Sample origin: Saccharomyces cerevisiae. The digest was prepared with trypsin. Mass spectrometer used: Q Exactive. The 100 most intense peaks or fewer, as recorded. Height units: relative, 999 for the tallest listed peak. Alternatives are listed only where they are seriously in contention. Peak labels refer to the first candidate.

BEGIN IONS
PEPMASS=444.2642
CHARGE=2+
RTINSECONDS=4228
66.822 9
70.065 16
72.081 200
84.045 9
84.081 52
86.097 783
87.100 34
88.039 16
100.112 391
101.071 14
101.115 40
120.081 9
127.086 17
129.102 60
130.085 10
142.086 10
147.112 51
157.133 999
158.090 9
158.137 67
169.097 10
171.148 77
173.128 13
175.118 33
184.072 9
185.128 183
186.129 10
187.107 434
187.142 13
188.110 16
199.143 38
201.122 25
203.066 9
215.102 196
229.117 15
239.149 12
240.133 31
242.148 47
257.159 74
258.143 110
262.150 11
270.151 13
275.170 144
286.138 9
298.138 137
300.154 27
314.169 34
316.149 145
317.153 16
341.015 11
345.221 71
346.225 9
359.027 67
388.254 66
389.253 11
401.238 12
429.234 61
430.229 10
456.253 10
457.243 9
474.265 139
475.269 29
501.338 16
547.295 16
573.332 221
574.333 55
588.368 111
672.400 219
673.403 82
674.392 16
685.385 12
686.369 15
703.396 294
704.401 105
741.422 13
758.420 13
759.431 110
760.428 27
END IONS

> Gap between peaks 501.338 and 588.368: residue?
The difference is 87.030, which corresponds to serine (S), residue mass 87.032.

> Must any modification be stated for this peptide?
None to report.

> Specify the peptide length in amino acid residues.
Residues: 8.

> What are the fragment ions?
y1 147.112, y2 275.170, y3 388.254, y4 501.338, y5 588.368, y6 703.396, b2 185.128, b3 300.154, y1-H2O 129.102, y1-NH3 130.085, y2-H2O 257.159, y2-NH3 258.143, y6-H2O 685.385, y6-NH3 686.369, a2 157.133, internal-SL-CO 173.128, internal-SL 201.122, internal-DS 203.066, internal-ID 229.117, internal-IQ 242.148, internal-IDS-H2O 298.138, internal-IDS 316.149, internal-IDSL 429.234, imm Q-NH3 84.045, imm K-NH3 84.081, imm L/I 86.097, imm D 88.039, imm Q 101.071, imm L/I M+1 87.100, a2 M+1 158.137, b2 M+1 186.129, internal-IDS M+1 317.153, y6 M+1 704.401

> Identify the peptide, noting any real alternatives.
AIDSLIQK
Confidence: near certain, 99%
Not ruled out: none

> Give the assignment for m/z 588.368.
The annotation at m/z 588.368 is y5, which stands for the last 5 residues (SLIQK), charge 1+.

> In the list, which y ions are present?
y1, y2, y3, y4, y5 and y6.